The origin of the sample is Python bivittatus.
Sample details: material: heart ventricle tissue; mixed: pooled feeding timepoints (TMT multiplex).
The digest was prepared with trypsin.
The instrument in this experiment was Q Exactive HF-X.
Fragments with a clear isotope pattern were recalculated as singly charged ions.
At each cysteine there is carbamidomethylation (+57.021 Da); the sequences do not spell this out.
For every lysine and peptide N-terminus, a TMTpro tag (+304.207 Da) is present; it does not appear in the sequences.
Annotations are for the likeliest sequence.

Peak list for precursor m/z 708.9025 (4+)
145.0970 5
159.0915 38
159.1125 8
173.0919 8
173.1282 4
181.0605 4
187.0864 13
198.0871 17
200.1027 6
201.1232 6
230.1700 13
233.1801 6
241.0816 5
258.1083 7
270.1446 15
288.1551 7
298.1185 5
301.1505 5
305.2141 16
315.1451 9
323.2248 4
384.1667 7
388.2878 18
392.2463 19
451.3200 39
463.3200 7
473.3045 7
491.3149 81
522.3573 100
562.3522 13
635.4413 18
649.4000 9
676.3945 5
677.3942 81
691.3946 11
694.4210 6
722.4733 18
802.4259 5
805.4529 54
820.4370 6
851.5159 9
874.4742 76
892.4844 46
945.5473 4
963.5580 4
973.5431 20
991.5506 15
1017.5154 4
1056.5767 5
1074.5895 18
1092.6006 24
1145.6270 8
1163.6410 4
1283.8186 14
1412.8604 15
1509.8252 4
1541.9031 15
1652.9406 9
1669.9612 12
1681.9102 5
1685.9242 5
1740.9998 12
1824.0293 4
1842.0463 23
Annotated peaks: 451.32 -> y1+ +K | 522.36 -> y2+ +A | 635.44 -> y3+ +I | 722.47 -> y4+ +S | 851.52 -> y5+ +E | 1283.82 -> y6+ +K | 1412.86 -> y7+ +E | 1541.90 -> y8+ +E | 1669.96 -> y9+ +Q | 1741.00 -> y10+ +A | 1842.05 -> y11+ +T | 392.25 -> b1+ +S | 491.31 -> b2+ +V | 677.39 -> b3+ +W | 805.45 -> b4+ +Q | 892.48 -> b5+ +S | 991.55 -> b6+ +V | 1092.60 -> b7+ +T | 1163.64 -> b8+ +A | 1652.94 -> y9-NH3+ | 1824.03 -> y11-H2O+ | 473.30 -> b2-H2O+ | 874.47 -> b5-H2O+ | 973.54 -> b6-H2O+ | 1074.59 -> b7-H2O+ | 1145.63 -> b8-H2O+ | 463.32 -> a2+ | 649.40 -> a3+ | 963.56 -> a6+ | 145.10 -> int. TA-CO | 173.09 -> int. TA | 173.13 -> int. VT-CO | 200.10 -> int. AQ | 201.12 -> int. VT | 258.11 -> int. QE | 270.14 -> int. SVT-H2O | 288.16 -> int. SVT | 301.15 -> int. TAQ | 315.15 -> int. WQ | 562.35 -> int. EK | 691.39 -> int. EEK | 820.44 -> int. EEKE | 159.09 -> immonium W | 305.21 -> cleaved tag
Proposed sequence: SVWQSVTAQEEKESIAK
Conf.: near certain
PTMs: only the fixed ones
Molecular formula: C107[13C]21H209N25[15N]6O39
Theoretical neutral mass: 2831.5851 Da
Mass error: -1.5 ppm
Share of listed intensity explained: 86%
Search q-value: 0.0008
Source protein: ATP synthase subunit b (ATP5PB, A0A9F2KV11)
Location: 224-240
Neutral mass: 2831.581 Da